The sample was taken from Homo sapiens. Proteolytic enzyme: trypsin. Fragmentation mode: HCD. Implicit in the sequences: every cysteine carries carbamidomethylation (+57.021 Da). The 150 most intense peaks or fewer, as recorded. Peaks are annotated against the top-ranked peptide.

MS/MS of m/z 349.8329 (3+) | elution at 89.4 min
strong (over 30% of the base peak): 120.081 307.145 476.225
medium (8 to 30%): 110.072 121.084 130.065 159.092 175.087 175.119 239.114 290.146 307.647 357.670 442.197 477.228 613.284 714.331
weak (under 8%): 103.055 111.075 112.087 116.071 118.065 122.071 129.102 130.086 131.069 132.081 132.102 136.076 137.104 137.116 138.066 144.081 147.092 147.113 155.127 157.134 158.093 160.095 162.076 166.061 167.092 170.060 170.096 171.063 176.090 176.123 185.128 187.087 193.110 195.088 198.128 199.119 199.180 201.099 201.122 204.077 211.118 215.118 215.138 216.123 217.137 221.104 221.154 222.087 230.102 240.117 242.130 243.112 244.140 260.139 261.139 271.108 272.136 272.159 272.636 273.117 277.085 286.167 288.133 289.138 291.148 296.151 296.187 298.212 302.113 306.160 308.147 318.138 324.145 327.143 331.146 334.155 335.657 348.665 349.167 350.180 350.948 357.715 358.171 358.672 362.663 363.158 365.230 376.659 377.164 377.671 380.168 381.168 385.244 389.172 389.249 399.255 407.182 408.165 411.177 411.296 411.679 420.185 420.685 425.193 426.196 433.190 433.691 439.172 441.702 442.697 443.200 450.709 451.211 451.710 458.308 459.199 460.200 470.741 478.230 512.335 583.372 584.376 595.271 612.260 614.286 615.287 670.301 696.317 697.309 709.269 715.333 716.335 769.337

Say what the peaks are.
{"175.119": "y1 +R", "290.146": "y2 +N[Deamidated]", "476.225": "y3 +W", "613.284": "y4 +H", "307.145": "y4^2", "714.331": "y5 +T", "357.670": "y5^2", "450.709": "y6^2 +W", "334.155": "b2 +FW", "158.093": "y1-17", "272.136": "y2-18", "273.117": "y2-17", "459.199": "y3-17", "230.102": "y3-17^2", "595.271": "y4-18", "696.317": "y5-18", "697.309": "y5-17", "441.702": "y6-18^2", "442.197": "y6-17^2", "306.160": "a2", "211.118": "int. TH-28", "221.104": "int. TH-18", "239.114": "int. TH", "260.139": "int. WT-28", "288.133": "int. WT", "296.151": "int. HW-28", "302.113": "int. WN[Deamidated]", "324.145": "int. HW", "407.182": "int. WTH-18", "425.193": "int. WTH", "439.172": "int. HWN[Deamidated]", "110.072": "imm H", "112.087": "imm R-17", "120.081": "imm F", "159.092": "imm W", "111.075": "imm H isotope", "121.084": "imm F isotope", "160.095": "imm W isotope", "176.123": "y1 isotope", "240.117": "int. TH isotope", "289.138": "int. WT isotope", "291.148": "y2 isotope", "307.647": "y4^2 isotope", "308.147": "y4^2 2nd isotope", "358.171": "y5^2 isotope", "358.672": "y5^2 2nd isotope", "426.196": "int. WTH isotope", "442.697": "y6-17^2 isotope", "443.200": "y6-17^2 2nd isotope", "451.211": "y6^2 isotope", "451.710": "y6^2 2nd isotope", "460.200": "y3-17 isotope", "477.228": "y3 isotope", "478.230": "y3 2nd isotope", "614.286": "y4 isotope", "615.287": "y4 2nd isotope", "715.333": "y5 isotope", "716.335": "y5 2nd isotope"}

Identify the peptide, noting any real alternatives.
FWTHWN[Deamidated]R
Certainty: 99%